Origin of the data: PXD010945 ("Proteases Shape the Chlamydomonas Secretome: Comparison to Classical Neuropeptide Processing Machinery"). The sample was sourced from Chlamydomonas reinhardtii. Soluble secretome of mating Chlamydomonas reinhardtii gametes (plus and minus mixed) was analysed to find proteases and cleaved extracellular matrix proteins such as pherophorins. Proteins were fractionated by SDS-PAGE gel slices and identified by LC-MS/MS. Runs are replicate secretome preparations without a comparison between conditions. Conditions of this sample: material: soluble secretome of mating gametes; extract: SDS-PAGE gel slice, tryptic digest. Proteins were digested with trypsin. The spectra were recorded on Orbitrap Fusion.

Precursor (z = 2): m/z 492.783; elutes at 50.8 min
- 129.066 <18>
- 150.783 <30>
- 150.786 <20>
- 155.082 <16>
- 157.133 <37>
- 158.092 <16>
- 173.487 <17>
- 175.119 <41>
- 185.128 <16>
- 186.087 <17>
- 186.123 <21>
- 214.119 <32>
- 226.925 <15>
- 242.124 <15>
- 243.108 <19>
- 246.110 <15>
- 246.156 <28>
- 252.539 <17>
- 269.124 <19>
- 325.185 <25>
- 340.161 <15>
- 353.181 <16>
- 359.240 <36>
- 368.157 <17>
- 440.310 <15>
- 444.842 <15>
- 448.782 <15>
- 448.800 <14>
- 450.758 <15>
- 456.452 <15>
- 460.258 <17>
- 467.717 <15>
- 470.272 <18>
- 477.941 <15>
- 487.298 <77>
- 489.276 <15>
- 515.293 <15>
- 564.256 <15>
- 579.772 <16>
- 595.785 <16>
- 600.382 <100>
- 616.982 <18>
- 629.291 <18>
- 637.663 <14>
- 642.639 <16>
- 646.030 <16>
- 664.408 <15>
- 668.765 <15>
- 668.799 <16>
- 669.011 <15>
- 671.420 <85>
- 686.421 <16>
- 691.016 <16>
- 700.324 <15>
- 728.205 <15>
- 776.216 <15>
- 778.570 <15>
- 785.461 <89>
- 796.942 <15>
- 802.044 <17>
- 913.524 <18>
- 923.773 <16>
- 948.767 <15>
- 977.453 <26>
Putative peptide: AGANALQLAR
ID confidence: 99%
Protein: RING-type E3 ubiquitin transferase (CHLRE_09g389450v5, A0A2K3DDL6) | Precursor neutral mass: 983.551 Da
Matched peaks: 129.066 b2 | 158.092 y1-NH3 | 175.119 y1 | 243.108 internal-GAN | 246.156 y2 | 359.240 y3 | 368.157 b5-NH3 | 470.272 y4-NH3 | 487.298 y4 | 600.382 y5 | 671.420 y6 | 785.461 y7 | 913.524 y9